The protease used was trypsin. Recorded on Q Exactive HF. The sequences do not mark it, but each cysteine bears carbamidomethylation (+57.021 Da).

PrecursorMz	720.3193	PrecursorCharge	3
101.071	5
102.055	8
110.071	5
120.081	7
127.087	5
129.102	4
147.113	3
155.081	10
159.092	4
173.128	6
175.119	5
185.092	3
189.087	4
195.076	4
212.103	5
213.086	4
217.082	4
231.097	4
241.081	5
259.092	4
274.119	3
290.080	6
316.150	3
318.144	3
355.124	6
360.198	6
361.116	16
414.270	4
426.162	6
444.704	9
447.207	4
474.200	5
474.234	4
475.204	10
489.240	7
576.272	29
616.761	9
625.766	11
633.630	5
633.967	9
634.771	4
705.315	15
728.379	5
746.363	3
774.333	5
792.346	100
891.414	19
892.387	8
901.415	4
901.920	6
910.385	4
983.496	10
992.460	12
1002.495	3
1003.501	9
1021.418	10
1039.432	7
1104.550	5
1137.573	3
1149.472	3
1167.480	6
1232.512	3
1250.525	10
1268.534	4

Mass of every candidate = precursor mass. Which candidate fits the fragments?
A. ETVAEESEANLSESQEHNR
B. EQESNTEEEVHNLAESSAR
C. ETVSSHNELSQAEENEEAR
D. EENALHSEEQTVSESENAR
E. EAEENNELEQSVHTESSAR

Answer D: EENALHSEEQTVSESENAR. Ion matches (b and y): 2 for A, 1 for B, 3 for C, 14 for D and 1 for E.

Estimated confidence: 99%
Labelled peaks: {"101.071": "immonium Q", "102.055": "a1", "110.071": "immonium H", "175.119": "y1", "189.087": "internal SE-28", "217.082": "internal SE", "231.097": "a2", "241.081": "b2-18", "259.092": "b2", "316.150": "internal VSE", "355.124": "b3-18", "360.198": "y3", "426.162": "b4-18", "489.240": "y4", "576.272": "y5", "625.766": "b11-18^2", "634.771": "b11^2", "705.315": "y6", "774.333": "y7-18", "792.346": "y7", "891.414": "y8", "910.385": "b8", "992.460": "y9", "1021.418": "b9-18", "1039.432": "b9", "1149.472": "b10-18", "1167.480": "b10", "1250.525": "b11-18", "1268.534": "b11"}